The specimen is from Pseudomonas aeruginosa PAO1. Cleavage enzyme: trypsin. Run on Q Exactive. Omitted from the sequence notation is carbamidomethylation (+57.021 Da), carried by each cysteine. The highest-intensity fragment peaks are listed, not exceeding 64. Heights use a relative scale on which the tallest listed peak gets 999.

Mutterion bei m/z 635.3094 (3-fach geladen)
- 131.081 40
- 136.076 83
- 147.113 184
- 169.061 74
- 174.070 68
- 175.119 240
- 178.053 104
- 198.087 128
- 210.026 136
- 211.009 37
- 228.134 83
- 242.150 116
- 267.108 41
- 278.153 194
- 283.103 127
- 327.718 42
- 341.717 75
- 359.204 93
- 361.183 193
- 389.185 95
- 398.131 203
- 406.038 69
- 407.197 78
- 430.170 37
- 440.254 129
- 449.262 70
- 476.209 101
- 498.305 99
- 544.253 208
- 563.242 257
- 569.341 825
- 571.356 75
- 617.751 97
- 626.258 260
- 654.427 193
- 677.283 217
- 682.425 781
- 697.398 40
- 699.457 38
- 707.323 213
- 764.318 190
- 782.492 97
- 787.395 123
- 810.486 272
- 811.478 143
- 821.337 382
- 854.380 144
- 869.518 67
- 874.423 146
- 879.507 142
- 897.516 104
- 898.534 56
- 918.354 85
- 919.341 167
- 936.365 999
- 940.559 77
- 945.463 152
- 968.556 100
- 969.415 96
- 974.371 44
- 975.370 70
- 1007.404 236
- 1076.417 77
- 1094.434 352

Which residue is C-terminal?
Arginine [R].

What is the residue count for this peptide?
The peptide is 18 residues long.

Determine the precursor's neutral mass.
Applying (m/z − 1.00728) × 3 yields 1902.906 Da.

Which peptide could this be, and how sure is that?
IRDLALQSAN(+0.98)GSNSDADR 0.99

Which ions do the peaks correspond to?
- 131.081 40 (?)
- 136.076 83 (?)
- 147.113 184 (?)
- 169.061 74 (?)
- 174.070 68 (?)
- 175.119 240 (y1)
- 178.053 104 (?)
- 198.087 128 (?)
- 210.026 136 (?)
- 211.009 37 (?)
- 228.134 83 (?)
- 242.150 116 (int. LQ)
- 267.108 41 (?)
- 278.153 194 (?)
- 283.103 127 (?)
- 327.718 42 (?)
- 341.717 75 (b6 2+)
- 359.204 93 (?)
- 361.183 193 (y3)
- 389.185 95 (?)
- 398.131 203 (?)
- 406.038 69 (?)
- 407.197 78 (?)
- 430.170 37 (?)
- 440.254 129 (b8-H2O 2+)
- 449.262 70 (b8 2+)
- 476.209 101 (y4)
- 498.305 99 (b4)
- 544.253 208 (?)
- 563.242 257 (y5)
- 569.341 825 (b5)
- 571.356 75 (?)
- 617.751 97 (?)
- 626.258 260 (?)
- 654.427 193 (a6)
- 677.283 217 (y6)
- 682.425 781 (b6)
- 697.398 40 (?)
- 699.457 38 (?)
- 707.323 213 (?)
- 764.318 190 (y7)
- 782.492 97 (a7)
- 787.395 123 (?)
- 810.486 272 (b7)
- 811.478 143 (?)
- 821.337 382 (y8)
- 854.380 144 (?)
- 869.518 67 (a8)
- 874.423 146 (?)
- 879.507 142 (b8-H2O)
- 897.516 104 (b8)
- 898.534 56 (?)
- 918.354 85 (y9-H2O)
- 919.341 167 (y9-NH3)
- 936.365 999 (y9)
- 940.559 77 (a9)
- 945.463 152 (?)
- 968.556 100 (b9)
- 969.415 96 (?)
- 974.371 44 (?)
- 975.370 70 (?)
- 1007.404 236 (y10)
- 1076.417 77 (y11-H2O)
- 1094.434 352 (y11)